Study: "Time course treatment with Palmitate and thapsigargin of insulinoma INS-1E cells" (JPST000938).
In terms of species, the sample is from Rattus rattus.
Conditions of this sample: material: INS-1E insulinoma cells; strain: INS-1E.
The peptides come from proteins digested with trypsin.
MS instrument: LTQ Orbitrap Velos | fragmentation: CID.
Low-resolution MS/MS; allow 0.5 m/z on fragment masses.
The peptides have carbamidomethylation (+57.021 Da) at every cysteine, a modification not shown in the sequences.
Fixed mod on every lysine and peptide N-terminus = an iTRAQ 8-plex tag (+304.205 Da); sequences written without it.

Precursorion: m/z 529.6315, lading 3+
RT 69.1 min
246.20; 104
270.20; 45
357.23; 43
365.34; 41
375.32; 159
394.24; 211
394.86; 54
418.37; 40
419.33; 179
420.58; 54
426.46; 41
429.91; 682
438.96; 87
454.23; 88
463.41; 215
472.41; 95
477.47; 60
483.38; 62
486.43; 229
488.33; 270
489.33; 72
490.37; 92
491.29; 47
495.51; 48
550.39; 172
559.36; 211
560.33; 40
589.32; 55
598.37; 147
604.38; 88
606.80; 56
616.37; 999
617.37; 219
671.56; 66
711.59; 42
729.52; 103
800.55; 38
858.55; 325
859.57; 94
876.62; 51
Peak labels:
  616.37 y6+
  429.91 b6++
  858.55 b6+
  488.33 y4+
  486.43 b7++
  617.37 y6+ isotope
  559.36 y5+
  394.24 b5++
  419.33 b1+
  550.39 b9++
  375.32 y3+
  246.20 y2+
  729.52 y7+
  859.57 b6+ isotope
  490.37 a2+
  489.33 y4+ isotope
  671.56 b11++
  477.47 b7-H2O++
  589.32 b3+
  357.23 y3-H2O+
  365.34 y7++
  560.33 y5+ isotope
  800.55 y8+
Plausible peptides:
1. NVAT(-18.01)DALGALEAR (confidence 0.45)
2. NVATD(-18.01)ALGALEAR (confidence 0.40)
Protein match: Receptor expression-enhancing protein 6 (Reep6, Q5XI60)
Residues: 16-28